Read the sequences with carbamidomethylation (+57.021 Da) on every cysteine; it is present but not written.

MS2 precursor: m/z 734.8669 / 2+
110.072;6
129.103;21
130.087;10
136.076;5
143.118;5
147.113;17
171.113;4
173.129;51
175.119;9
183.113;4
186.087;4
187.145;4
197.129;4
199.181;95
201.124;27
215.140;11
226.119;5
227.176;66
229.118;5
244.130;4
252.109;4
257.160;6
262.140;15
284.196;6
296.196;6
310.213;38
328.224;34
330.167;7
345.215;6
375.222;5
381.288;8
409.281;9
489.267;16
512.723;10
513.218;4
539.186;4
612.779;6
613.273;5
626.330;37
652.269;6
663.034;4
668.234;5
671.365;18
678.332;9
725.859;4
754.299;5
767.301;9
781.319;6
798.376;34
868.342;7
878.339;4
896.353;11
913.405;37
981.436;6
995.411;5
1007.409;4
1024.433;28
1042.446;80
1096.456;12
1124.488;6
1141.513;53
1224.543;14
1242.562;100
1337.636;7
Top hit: ILTVEDGDHNLDK, probability 0.99
Modifications: none
Formula: C62H101N17O24
Calculated mass: 1467.7205 Da
Precursor error: -0.9 ppm
Share of listed intensity explained: 86%
Cleavages seen: 11 of 12
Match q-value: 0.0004
Observed mass: 1467.719 Da
Peptide ends: one end was not made by the enzyme
Annotated peaks:
110.072;6 [imm H]
129.103;21 [y1-H2O]
130.087;10 [y1-NH3]
136.076;5 [none]
143.118;5 [none]
147.113;17 [y1]
171.113;4 [none]
173.129;51 [TV-CO internal]
175.119;9 [none]
183.113;4 [TV-H2O internal]
186.087;4 [none]
187.145;4 [LT-CO internal]
197.129;4 [LT-H2O internal]
199.181;95 [a2]
201.124;27 [TV internal]
215.140;11 [LT internal]
226.119;5 [none]
227.176;66 [b2]
229.118;5 [VE internal]
244.130;4 [y2-H2O]
252.109;4 [HN internal]
257.160;6 [none]
262.140;15 [y2]
284.196;6 [none]
296.196;6 [none]
310.213;38 [b3-H2O]
328.224;34 [b3]
330.167;7 [TVE internal]
345.215;6 [none]
375.222;5 [y3]
381.288;8 [none]
409.281;9 [b4-H2O]
489.267;16 [y4]
512.723;10 [y9-H2O++]
513.218;4 [y9-NH3++]
539.186;4 [none]
612.779;6 [y11-H2O++]
613.273;5 [y11-NH3++]
626.330;37 [y5]
652.269;6 [none]
663.034;4 [none]
668.234;5 [none]
671.365;18 [b6]
678.332;9 [y12++]
725.859;4 [parent-H2O++]
754.299;5 [none]
767.301;9 [none]
781.319;6 [none]
798.376;34 [y7]
868.342;7 [none]
878.339;4 [none]
896.353;11 [none]
913.405;37 [y8]
981.436;6 [none]
995.411;5 [none]
1007.409;4 [none]
1024.433;28 [y9-H2O]
1042.446;80 [y9]
1096.456;12 [none]
1124.488;6 [y10-NH3]
1141.513;53 [y10]
1224.543;14 [y11-H2O]
1242.562;100 [y11]
1337.636;7 [y12-H2O]

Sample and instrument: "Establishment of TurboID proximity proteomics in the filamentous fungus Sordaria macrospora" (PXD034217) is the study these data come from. The sample is from Sordaria macrospora. The sample was digested using trypsin. The measurements were made on Q Exactive HF. Fragment peaks have been charge-reduced to 1+ wherever their charge could be determined.